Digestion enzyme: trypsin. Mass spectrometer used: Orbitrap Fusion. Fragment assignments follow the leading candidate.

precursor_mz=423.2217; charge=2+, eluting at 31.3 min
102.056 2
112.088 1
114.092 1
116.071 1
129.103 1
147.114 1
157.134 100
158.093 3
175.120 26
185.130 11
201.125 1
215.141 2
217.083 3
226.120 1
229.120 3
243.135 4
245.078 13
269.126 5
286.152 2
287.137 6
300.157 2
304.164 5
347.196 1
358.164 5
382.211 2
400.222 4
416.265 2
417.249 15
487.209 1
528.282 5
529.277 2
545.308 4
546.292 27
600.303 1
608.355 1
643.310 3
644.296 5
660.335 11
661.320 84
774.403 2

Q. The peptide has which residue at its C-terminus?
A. Arginine, symbol R.

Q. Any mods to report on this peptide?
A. Yes, the peptide bears deamidation on Q6.

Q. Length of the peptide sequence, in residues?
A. 7 amino acid residues.

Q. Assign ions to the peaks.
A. y1 +R 175.120, y2 +Q[Deamidated] 304.164, y3 +L 417.249, y4 +E 546.292, y5 +D 661.320, y6 +I 774.403, b2 +AI 185.130, b3 +D 300.157, y1-17 158.093, y2-18 286.152, y2-17 287.137, y3-17 400.222, y4-18 528.282, y5-18 643.310, y5-17 644.296, a2 157.134, internal ID-28 201.125, internal EL-28 215.141, internal DE-28 217.083, internal ID 229.120, internal EL 243.135, internal DE 245.078, internal IDE 358.164, internal DELQ[Deamidated] 487.209, immonium E 102.056, immonium R-17 112.088

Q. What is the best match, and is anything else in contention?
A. AIDELQ[Deamidated]R
Reliability: 99%